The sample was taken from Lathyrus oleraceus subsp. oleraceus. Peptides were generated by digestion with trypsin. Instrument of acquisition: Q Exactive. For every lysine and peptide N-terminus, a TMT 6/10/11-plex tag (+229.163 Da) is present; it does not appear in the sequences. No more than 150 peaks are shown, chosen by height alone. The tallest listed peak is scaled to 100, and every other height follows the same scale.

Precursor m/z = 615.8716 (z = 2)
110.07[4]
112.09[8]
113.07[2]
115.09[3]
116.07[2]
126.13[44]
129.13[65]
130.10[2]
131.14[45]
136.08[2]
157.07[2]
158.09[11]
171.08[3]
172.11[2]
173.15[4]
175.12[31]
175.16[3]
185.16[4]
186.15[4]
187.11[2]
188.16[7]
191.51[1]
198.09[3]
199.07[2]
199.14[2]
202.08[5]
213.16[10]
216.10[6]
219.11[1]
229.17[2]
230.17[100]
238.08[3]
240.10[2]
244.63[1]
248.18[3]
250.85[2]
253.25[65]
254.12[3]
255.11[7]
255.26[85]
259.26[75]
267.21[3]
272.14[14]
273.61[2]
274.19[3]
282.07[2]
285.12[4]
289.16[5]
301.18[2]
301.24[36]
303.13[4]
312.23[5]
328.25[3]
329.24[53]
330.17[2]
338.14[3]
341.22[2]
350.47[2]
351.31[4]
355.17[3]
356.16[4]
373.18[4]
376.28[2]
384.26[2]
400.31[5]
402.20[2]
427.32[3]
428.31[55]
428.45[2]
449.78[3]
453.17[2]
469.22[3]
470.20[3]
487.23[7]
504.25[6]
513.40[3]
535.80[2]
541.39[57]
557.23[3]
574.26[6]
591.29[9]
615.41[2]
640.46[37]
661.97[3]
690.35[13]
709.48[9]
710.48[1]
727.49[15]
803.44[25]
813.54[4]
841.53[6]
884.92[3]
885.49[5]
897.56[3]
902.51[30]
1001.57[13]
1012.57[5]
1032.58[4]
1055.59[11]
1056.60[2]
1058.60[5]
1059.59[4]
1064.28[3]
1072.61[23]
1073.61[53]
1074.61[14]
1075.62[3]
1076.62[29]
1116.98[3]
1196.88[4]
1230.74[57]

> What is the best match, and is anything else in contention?
- VVLVSNTNR (prob. 99%)

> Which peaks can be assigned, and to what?
175.12 [y1] | 289.16 [y2] | 504.25 [y4] | 591.29 [y5] | 690.35 [y6] | 803.44 [y7] | 902.51 [y8] | 329.24 [b1] | 428.31 [b2] | 541.39 [b3] | 640.46 [b4] | 727.49 [b5] | 841.53 [b6] | 158.09 [y1-NH3] | 272.14 [y2-NH3] | 373.18 [y3-NH3] | 487.23 [y4-NH3] | 574.26 [y5-NH3] | 885.49 [y8-NH3] | 709.48 [b5-H2O] | 301.24 [a1] | 400.31 [a2] | 513.40 [a3] | 813.54 [a6] | 1230.74 [precursor] | 285.12 [internal-SNT-H2O] | 303.13 [internal-SNT] | 312.23 [internal-VLV] | 402.20 [internal-VSNT] | 112.09 [imm R-NH3] | 230.17 [cleaved tag] | 126.13 [reporter] | 129.13 [reporter] | 131.14 [reporter] | 710.48 [b5-H2O isotope]

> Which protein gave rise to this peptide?
Coiled-coil domain-containing protein (KIW84_050018, A0A9D5ABG0, Pisum sativum), residues 137 to 145.

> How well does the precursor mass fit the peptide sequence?
-0.7 ppm, based on a calculated m/z of 615.8720.